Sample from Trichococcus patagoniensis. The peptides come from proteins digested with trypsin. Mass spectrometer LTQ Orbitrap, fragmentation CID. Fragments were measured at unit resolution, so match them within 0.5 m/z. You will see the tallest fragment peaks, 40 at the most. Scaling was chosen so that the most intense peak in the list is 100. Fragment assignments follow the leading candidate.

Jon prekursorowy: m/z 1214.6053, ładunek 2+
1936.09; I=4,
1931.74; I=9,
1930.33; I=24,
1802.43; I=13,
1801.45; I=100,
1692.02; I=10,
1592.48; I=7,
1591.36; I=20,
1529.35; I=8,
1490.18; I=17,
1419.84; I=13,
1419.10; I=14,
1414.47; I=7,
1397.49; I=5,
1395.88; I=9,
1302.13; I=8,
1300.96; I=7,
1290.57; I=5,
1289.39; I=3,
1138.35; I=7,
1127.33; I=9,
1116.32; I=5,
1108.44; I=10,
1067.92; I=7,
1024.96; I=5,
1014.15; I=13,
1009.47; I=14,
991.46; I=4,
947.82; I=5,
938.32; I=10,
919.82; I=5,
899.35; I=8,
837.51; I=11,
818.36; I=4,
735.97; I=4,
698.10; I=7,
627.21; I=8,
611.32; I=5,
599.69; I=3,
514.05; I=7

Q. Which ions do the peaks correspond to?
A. 735.97 y6 | 899.35 y7 +Y | 1014.15 y8 +D | 1127.33 y9 +L | 1290.57 y10 +Y | 1490.18 y12 +AE | 1591.36 y13 +T | 1801.45 y15 +PI | 1108.44 y19++ | 627.21 b6 | 837.51 b8 +PI | 938.32 b9 +T | 1009.47 b10 +A | 1138.35 b11 +E | 1414.47 b13 +YL | 1529.35 b14 +D | 991.46 b10-H2O | 1397.49 b13-NH3 | 1592.48 y13 iso1 | 1802.43 y15 iso1

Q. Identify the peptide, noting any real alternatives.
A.
  VIDGLEPITAEYLDYDTLMEK [0.99]

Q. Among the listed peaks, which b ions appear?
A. b6, b8, b9, b10, b11, b13 and b14.

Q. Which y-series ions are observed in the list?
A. y6, y7, y8, y9, y10, y12, y13, y15 and y19.

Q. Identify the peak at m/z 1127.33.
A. The ion y9 gives the peak at m/z 1127.33; it corresponds to the last 9 residues (LDYDTLMEK), charge 1+.